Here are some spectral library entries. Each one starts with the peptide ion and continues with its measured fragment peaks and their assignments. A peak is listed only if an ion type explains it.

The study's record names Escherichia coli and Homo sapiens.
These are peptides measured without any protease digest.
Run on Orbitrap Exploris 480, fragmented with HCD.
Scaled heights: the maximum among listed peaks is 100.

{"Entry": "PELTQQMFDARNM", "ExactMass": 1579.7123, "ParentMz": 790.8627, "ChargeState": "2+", "mz": [120.081,187.144,197.129,199.108,212.103,215.139,227.103,230.114,243.134,257.125,340.188,358.171,420.203,423.225,441.235,491.240,551.283,552.268,561.744,569.294,606.267,659.311,679.345,680.324,697.353,716.332,716.834,753.335,781.852,782.350,828.393,884.376,994.422,995.410,1012.435,1090.496,1122.480,1123.469,1140.493,1224.525,1241.543,1337.601,1354.628,1466.642,1483.670], "intensity": [12,4,3,44,2,7,100,6,4,3,34,4,6,12,10,53,4,3,3,8,15,2,3,3,7,2,3,28,4,8,3,41,4,11,39,4,3,11,32,5,46,4,27,3,10], "ann": ["imm(F)","internal-LT-CO","internal-LT-H2O","a2","internal-TQ-H2O","internal-LT","b2","internal-TQ","internal-EL","internal-QQ","b3","internal-TQQ","y3","b4-H2O","b4","y4","b5-H2O","b5-NH3","y9-H2O++","b5","y5","b11++","b6-H2O","b6-NH3","b6","b12++","b12++ 13C","y6","precursor-H2O++","precursor-NH3++","b7","y7","y8-H2O","y8-NH3","y8","b9","y9-H2O","y9-NH3","y9","y10-NH3","y10","y11-NH3","y11","y12-NH3","y12"]}
Estimated confidence: 99%

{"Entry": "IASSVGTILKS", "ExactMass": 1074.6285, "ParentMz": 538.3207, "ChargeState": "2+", "mz": [157.134,185.129,234.145,240.134,254.150,258.146,272.163,347.230,598.313,616.337,618.385,711.403,804.486,873.506,891.515,944.544,962.553], "intensity": [84,71,24,15,15,40,13,13,20,9,32,14,20,9,100,9,61], "ann": ["a2","b2","y2","internal-VGT-H2O","b3-H2O","internal-VGT","b3","y3","b7-H2O","b7","y6","b8-H2O","y8","y9-H2O","y9","y10-H2O","y10"]}
Estimated confidence: 99%

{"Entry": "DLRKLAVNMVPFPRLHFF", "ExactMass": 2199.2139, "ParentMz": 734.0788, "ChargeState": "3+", "mz": [110.071,120.081,143.118,171.113,201.124,214.119,217.134,218.096,245.128,246.091,313.155,345.159,398.758,447.265,455.778,512.786,521.298,530.791,562.320,570.831,626.400,697.442,748.427,796.506,816.453,867.497,893.513,910.550,944.541,963.518,1013.589,1041.586,1043.557,1060.573,1112.662,1140.653,1159.648], "intensity": [3,12,2,2,5,2,5,3,2,3,4,2,2,4,3,5,9,8,2,4,2,5,6,7,13,2,2,4,5,5,3,7,4,100,6,8,4], "ann": ["imm(H)","imm(F)","internal-AV-CO","internal-AV","a2","internal-VN","internal-PF-CO","internal-NM-CO","internal-PF","internal-NM","y2","internal-VNM","b7++","b8-NH3++","b8++","b9-NH3++","b9++","y8++","b10-NH3++","b10++","b5","b6","internal-PFPRLH","b7","y6","b15-NH3++","b8-NH3","b8","b16++","y7","a9","b9","y8-NH3","y8","a10","b10","y9"]}
Estimated confidence: 99%